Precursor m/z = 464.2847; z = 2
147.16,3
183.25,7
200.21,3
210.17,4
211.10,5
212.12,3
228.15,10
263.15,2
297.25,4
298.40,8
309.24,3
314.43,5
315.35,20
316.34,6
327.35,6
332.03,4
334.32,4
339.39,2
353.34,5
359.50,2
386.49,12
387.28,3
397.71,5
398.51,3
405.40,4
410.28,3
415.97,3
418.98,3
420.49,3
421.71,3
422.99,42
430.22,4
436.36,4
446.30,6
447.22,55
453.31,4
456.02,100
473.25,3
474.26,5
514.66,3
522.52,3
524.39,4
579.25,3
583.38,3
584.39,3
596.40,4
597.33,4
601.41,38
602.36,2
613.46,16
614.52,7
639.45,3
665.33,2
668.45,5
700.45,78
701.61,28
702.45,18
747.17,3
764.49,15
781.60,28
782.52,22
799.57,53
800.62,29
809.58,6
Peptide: KVVQSAPAK - 99%
PTMs: none | Precursor mass error: -0.1 ppm | Bonds covered: 6 of 8 | Neutral mass: 926.555 Da | Order not fixed by the main ion series: Q4-S5, P7-A8
Marked peaks: y1 (147.16), y3 (315.35), y4 (386.49), y6 (601.41), y7 (700.45), y8 (799.57), b3 (327.35), b6 (613.46), b8 (781.60), y3-H2O (297.25), y6-H2O (583.38), b2-H2O (210.17), b3-H2O (309.24), b5-H2O (524.39), b6-NH3 (596.40), b8-NH3 (764.49), y6 M+1 (602.36), b6 M+1 (614.52), y7 M+1 (701.61), y8 M+1 (800.62)

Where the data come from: Species in the dataset: Bathymodiolus thermophilus and Bathymodiolus azoricus. Proteins were subjected to digestion with trypsin. Low-resolution MS/MS; allow 0.5 m/z on fragment masses.